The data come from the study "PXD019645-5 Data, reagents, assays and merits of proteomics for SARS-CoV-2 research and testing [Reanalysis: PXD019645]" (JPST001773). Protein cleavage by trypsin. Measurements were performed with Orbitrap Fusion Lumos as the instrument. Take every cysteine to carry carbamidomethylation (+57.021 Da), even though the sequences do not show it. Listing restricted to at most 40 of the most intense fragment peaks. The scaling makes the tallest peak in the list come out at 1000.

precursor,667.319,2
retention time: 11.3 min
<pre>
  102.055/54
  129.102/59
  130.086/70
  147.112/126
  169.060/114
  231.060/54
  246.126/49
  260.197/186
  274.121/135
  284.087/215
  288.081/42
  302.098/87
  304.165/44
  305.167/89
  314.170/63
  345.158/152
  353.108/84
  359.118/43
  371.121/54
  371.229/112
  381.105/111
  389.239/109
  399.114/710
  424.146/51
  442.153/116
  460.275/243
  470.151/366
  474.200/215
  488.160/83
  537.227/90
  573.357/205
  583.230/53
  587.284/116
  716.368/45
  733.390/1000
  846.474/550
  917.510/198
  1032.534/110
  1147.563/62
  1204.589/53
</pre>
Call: EGDDAICLAELK (confident, 99%)
Modified residues: only the fixed ones
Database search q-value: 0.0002
Observed mass: 1332.623 Da
Ions assigned: a1 102.06 | y1-H2O 129.10 | y1-NH3 130.09 | y1 147.11 | b2-H2O 169.06 | DD internal 231.06 | IC-CO internal 246.13 | y2 260.20 | IC internal 274.12 | b3-H2O 284.09 | GDD internal 288.08 | b3 302.10 | LAE internal 314.17 | AIC internal 345.16 | GDDA internal 359.12 | y3-H2O 371.23 | y3 389.24 | b4-H2O 399.11 | y4 460.28 | b5-H2O 470.15 | CLAE internal 474.20 | b5 488.16 | y5 573.36 | b6-H2O 583.23 | y6-NH3 716.37 | y6 733.39 | y7 846.47 | y8 917.51 | y9 1032.53 | y10 1147.56 | y11 1204.59